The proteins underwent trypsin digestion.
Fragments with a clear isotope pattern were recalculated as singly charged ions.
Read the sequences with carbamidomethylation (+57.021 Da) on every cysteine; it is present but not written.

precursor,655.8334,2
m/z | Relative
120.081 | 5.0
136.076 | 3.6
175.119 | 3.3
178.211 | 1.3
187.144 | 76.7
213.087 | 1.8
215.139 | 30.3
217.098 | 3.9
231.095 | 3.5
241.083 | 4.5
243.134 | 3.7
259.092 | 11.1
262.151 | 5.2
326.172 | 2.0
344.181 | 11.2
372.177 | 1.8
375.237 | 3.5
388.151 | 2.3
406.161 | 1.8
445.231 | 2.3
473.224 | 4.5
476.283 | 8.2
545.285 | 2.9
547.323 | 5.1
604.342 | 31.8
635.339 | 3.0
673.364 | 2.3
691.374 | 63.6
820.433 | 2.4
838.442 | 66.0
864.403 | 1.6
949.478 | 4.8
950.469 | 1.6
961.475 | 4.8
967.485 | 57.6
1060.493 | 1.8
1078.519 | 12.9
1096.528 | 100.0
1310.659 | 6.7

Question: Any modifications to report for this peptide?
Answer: None.

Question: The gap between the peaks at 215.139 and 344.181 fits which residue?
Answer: Subtraction gives 129.042, which matches the residue mass of glutamate (E) (129.043).

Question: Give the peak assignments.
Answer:
1096.528	y10+
187.144	a2+
838.442	y8+
691.374	y7+
967.485	y9+
604.342	y6+
215.139	b2+
1078.519	y10-H2O+
344.181	b3+
259.092	int. EE
476.283	y4+
1310.659	precursor+
262.151	y2+
547.323	y5+
120.081	F immonium
949.478	y9-H2O+
241.083	int. EE-H2O
473.224	b4+
243.134	int. LE
375.237	y3+
175.119	y1+
820.433	y8-H2O+
388.151	int. EEF-H2O
445.231	a4+
673.364	y7-H2O+
326.172	b3-H2O+
372.177	int. LEE
406.161	int. EEF

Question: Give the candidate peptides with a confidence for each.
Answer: TLEEFSGATISR 99%